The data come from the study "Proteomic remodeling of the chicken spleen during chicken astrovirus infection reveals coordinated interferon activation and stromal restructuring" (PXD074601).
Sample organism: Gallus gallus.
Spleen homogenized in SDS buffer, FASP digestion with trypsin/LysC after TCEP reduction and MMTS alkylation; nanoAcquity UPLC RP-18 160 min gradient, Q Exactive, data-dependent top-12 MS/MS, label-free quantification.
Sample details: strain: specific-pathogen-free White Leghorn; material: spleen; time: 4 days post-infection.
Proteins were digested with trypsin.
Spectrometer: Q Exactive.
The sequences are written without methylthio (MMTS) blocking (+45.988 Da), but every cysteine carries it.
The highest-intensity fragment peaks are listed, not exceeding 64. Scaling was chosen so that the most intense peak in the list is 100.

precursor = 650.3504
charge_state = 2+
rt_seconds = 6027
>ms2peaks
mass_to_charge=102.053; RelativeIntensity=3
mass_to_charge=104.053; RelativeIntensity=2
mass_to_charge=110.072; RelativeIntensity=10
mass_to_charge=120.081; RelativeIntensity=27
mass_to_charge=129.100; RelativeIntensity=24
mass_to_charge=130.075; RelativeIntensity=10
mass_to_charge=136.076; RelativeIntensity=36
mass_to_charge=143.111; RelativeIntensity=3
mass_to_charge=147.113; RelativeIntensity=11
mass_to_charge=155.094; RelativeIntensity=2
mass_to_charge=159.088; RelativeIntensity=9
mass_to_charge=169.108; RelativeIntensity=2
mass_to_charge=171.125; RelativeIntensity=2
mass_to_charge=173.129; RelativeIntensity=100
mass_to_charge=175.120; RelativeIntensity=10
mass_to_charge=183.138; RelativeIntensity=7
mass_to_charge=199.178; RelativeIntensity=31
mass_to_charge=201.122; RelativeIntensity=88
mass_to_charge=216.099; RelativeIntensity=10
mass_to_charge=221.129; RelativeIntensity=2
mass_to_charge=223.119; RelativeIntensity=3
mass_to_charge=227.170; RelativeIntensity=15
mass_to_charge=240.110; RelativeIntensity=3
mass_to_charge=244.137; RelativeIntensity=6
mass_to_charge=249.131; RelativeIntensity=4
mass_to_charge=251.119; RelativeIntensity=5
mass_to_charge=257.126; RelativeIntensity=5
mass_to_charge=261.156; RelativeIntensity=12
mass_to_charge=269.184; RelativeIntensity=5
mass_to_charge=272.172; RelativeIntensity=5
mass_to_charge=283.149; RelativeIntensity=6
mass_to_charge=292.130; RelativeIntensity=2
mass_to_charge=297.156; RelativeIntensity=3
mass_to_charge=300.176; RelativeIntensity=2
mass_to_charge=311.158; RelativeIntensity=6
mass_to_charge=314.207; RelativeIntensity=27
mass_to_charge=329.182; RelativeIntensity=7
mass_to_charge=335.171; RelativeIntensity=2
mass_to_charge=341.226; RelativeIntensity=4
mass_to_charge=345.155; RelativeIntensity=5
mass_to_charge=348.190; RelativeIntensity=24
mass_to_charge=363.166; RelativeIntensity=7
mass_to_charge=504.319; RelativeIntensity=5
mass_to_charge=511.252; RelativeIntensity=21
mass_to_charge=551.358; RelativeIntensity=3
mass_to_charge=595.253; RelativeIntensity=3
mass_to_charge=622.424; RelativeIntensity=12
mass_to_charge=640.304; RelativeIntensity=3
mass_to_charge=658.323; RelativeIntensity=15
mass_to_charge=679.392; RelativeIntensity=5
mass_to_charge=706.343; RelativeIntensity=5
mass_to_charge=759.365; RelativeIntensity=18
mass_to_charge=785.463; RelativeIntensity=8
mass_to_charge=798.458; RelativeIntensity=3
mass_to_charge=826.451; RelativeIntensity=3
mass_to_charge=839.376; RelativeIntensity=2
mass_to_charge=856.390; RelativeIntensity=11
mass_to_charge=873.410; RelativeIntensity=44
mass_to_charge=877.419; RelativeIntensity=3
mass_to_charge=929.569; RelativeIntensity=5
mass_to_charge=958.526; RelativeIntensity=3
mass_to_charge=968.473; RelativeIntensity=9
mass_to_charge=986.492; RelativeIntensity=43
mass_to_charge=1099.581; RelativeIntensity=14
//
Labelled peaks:
| m/z | ion |
|---|---|
| 147.113 | y1 +K |
| 873.410 | y7 |
| 986.492 | y8 +L |
| 1099.581 | y9 +L |
| 201.122 | b2 +LS |
| 314.207 | b3 +L |
| 856.390 | y7-NH3 |
| 968.473 | y8-H2O |
| 173.129 | a2 |
| 110.072 | immonium H |
| 120.081 | immonium F |
Sequence: LSLLTFEPDHK [30%]; else LSLTLFEPDHK [30%]
These differ by one swap of neighbours.
Neutral mass: 1298.686 Da